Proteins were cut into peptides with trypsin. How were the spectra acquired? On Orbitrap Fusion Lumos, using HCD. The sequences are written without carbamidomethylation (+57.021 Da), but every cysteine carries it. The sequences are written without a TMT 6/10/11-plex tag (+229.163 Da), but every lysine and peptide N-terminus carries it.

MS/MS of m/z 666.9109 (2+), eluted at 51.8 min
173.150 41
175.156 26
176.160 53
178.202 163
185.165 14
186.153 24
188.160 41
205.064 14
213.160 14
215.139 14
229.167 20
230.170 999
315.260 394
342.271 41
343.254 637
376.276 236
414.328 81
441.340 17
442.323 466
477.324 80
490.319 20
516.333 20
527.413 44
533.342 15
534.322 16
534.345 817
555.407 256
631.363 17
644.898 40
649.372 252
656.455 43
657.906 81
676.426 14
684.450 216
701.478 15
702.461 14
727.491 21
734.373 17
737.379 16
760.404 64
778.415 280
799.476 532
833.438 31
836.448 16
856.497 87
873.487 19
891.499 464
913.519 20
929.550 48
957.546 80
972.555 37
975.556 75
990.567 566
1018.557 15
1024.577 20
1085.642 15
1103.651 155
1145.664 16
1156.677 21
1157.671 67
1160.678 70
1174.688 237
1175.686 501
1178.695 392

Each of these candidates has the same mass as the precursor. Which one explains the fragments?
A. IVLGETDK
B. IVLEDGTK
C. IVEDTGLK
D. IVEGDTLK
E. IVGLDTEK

Choose B, IVLEDGTK.

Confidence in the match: confident
Labelled peaks:
  376.276 y1
  477.324 y2
  534.345 y3
  649.372 y4
  778.415 y5
  891.499 y6
  990.567 y7
  343.254 b1
  442.323 b2
  555.407 b3
  684.450 b4
  799.476 b5
  856.497 b6
  957.546 b7
  516.333 y3-H2O
  631.363 y4-H2O
  760.404 y5-H2O
  873.487 y6-H2O
  972.555 y7-H2O
  315.260 a1
  414.328 a2
  527.413 a3
  656.455 a4
  929.550 a7
  657.906 parent-H2O 2+
  185.165 internal VL-CO
  213.160 internal VL
  230.170 intact tag